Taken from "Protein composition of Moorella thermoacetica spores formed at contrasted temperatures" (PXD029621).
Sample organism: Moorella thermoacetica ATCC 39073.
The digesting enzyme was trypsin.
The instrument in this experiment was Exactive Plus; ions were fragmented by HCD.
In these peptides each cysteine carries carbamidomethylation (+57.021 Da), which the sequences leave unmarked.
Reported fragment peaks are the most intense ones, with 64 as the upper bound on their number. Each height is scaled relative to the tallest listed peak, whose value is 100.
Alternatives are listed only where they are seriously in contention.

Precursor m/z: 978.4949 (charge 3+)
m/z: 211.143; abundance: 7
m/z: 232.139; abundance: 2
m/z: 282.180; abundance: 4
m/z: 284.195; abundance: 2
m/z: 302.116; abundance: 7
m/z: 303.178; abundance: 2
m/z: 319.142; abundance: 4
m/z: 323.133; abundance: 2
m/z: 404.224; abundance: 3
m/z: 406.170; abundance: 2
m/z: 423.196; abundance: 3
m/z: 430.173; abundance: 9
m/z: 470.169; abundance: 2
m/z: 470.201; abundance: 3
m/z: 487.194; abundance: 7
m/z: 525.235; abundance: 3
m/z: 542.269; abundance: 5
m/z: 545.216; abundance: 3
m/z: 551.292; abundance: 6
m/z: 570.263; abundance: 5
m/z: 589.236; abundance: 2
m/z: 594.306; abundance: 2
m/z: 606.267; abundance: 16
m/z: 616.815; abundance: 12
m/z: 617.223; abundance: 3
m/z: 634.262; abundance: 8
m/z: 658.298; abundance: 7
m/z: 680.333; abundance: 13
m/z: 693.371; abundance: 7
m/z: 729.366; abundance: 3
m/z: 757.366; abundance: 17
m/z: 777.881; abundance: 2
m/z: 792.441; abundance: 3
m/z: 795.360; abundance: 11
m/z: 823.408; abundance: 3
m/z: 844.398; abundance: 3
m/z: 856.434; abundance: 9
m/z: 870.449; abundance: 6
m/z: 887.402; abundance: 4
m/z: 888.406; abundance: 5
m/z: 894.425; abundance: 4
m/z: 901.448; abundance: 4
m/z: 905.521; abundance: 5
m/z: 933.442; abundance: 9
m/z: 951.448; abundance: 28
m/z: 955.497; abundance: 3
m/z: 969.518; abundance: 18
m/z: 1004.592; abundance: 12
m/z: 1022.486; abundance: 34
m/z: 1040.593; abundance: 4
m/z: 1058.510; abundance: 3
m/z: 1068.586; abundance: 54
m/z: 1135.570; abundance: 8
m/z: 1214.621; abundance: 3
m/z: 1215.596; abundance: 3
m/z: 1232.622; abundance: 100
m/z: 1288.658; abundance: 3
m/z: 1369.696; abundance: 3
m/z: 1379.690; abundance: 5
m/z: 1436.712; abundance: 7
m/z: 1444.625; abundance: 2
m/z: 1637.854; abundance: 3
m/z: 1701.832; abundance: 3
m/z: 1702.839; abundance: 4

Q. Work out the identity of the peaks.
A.
  232.139 y2
  303.178 y3
  404.224 y4
  551.292 y5
  680.333 y6
  795.360 y7
  894.425 y8
  951.448 y9
  1022.486 y10
  1135.570 y11
  1232.622 y12
  616.815 y12²⁺
  1379.690 y13
  1436.712 y14
  933.442 y18²⁺
  693.371 b6
  856.434 b7
  969.518 b8
  1068.586 b9
  1369.696 b12
  1701.832 b15
  1214.621 y12-H2O
  1215.596 y12-NH3
  901.448 y18-CH4SO²⁺
  792.441 b7-CH4SO
  905.521 b8-CH4SO
  1004.592 b9-CH4SO
  1637.854 b15-CH4SO
  1040.593 a9
  211.143 LP internal
  282.180 PIA internal
  302.116 PGM(+15.99) internal
  430.173 PGM(+15.99)Q internal
  487.194 PGM(+15.99)QG internal
  545.216 PM(+15.99)HY internal
  634.262 PGM(+15.99)QGF internal
  658.298 PM(+15.99)HYL internal
  757.366 PM(+15.99)HYLV internal
  1702.839 b15 isotope

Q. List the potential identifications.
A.
- VVLPM(+15.99)HYLVPGM(+15.99)QGFPIAGVDEFTAGR [near certain]

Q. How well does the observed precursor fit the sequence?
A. Compared with the calculated m/z (978.4945), the error amounts to +0.4 ppm.

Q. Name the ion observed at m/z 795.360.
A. At m/z 795.360 the ion is y7, which denotes the last 7 residues (DEFTAGR), charge 1+.

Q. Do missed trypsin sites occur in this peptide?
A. Missed sites: 0.

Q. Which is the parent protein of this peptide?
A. Zn-dependent hydrolases of the beta-lactamase fold protein (Moth_0731, Q2RKJ0), residues 163 to 189 (shared; other genes: 3).